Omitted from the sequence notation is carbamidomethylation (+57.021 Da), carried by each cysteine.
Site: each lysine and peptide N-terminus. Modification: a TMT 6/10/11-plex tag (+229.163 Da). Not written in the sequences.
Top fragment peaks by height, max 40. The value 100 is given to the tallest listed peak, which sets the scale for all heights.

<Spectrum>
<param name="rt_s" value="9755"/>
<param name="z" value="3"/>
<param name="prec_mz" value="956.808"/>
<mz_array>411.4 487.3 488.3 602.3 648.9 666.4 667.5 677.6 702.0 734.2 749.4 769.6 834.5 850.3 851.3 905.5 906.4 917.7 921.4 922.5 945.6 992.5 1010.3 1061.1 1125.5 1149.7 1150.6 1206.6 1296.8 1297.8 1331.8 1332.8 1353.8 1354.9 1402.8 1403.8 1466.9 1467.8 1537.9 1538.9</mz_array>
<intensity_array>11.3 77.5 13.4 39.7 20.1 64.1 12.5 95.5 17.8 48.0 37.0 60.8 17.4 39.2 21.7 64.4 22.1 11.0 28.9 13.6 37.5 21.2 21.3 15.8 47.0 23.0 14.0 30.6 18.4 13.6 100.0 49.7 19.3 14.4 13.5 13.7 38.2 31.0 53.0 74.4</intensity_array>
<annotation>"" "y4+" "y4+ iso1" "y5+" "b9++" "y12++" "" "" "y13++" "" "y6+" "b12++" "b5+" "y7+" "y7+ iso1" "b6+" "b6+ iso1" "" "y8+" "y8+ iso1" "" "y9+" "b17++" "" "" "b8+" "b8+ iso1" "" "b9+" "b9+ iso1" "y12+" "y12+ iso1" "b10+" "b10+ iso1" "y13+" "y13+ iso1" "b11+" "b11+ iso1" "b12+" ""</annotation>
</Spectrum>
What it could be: {"VDQFDAPFFGIAPIEAATM[Oxidation]DPSQR": "very strong"}
Formula: C126[13C]4H195N30[15N]O40S | Bonds covered: 13 of 23 | Precursor neutral mass: 2867.402 Da | Stretches of unproven order: V1-D5, P7-F8, P13-E15, P21-R24

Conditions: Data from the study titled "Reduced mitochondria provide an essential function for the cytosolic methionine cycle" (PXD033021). Sample: Paratrimastix pyriformis. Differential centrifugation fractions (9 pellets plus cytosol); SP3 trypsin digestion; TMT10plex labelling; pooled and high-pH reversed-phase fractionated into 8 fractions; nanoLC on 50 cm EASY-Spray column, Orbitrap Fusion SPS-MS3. Recorded for this sample: material: cells; tmt channels: differential centrifugation subcellular fractions (LOPIT). The protein sample was treated with trypsin for digestion. Instrument = Orbitrap Fusion; fragmentation = CID. Low-resolution MS/MS; allow 0.5 m/z on fragment masses.